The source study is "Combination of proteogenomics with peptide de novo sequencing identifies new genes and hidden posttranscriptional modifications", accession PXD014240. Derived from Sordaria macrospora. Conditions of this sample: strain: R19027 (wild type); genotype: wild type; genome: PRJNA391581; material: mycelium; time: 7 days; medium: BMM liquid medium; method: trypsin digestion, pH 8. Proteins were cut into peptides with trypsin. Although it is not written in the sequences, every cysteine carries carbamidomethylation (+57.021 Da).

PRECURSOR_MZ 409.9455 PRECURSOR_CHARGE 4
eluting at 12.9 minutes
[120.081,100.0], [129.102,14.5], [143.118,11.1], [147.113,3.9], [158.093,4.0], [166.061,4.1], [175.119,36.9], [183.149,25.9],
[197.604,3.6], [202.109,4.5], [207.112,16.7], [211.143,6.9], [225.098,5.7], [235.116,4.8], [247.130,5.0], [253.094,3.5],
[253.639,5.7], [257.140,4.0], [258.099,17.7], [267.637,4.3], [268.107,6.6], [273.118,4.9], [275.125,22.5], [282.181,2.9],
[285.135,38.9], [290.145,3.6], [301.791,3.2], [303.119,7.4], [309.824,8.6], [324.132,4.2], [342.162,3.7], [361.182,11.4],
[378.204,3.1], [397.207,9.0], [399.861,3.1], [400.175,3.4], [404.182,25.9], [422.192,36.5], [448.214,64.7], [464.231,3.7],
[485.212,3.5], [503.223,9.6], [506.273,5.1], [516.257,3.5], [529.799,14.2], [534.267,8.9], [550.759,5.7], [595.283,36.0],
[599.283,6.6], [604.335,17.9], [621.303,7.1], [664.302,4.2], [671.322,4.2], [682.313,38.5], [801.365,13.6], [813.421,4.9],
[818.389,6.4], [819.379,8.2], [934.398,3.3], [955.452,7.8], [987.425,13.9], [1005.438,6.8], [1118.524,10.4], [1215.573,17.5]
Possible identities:
1. FHHPIADHSFSADR	99%
Modifications: none
Calculated mass: 1635.7542 Da
Matched intensity: 76%
Observed mass: 1635.753 Da
Specificity: one end was not made by the enzyme
Marked peaks:
120.081  Imm-F
158.093  y1-NH3
175.119  y1
183.149  int PI-CO
211.143  int PI
225.098  int HS
247.130  int HH-CO
253.094  int DH
257.140  a2
273.118  y2-NH3
275.125  int HH
282.181  int PIA
285.135  b2
290.145  y2
324.132  int ADH
361.182  y3
397.207  int PIAD
404.182  b3-H2O
422.192  b3
448.214  y4
503.223  y9²⁺
534.267  int PIADH
550.759  y10-H2O²⁺
595.283  y5
599.283  y11-H2O²⁺
664.302  y6-H2O
682.313  y6
801.365  y7-H2O
818.389  b7
819.379  y7
934.398  y8
955.452  b8
987.425  y9-H2O
1005.438  y9
1118.524  y10
1215.573  y11